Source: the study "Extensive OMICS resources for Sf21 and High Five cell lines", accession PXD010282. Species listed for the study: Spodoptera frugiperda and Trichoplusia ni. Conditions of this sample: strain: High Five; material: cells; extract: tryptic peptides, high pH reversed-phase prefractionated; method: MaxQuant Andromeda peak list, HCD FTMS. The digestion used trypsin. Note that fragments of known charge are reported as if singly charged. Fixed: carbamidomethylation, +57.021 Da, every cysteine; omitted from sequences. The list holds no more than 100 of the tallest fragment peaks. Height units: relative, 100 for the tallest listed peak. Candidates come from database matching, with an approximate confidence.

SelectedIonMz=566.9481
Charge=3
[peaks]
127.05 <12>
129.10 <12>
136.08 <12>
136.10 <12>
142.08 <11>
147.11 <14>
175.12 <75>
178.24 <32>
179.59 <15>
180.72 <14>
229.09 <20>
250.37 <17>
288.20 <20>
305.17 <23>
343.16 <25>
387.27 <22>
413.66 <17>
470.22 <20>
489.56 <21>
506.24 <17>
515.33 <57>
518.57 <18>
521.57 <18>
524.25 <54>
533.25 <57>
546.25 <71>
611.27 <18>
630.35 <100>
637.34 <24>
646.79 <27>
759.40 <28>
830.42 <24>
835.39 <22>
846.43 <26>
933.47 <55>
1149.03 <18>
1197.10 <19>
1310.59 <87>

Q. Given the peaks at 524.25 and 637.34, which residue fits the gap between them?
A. The residue matching the gap of 113.09 is leucine or isoleucine (L/I), residue mass 113.08.

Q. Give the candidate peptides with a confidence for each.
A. {"VGHETIESSEDQVLR": "99%"}

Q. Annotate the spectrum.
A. 630.35 y5; 175.12 y1; 515.33 y4; 933.47 y8; 524.25 b5; 759.40 y6; 846.43 y7; 637.34 b6; 835.39 b8-H2O; 387.27 y3; 288.20 y2; 506.24 b5-H2O; 129.10 a2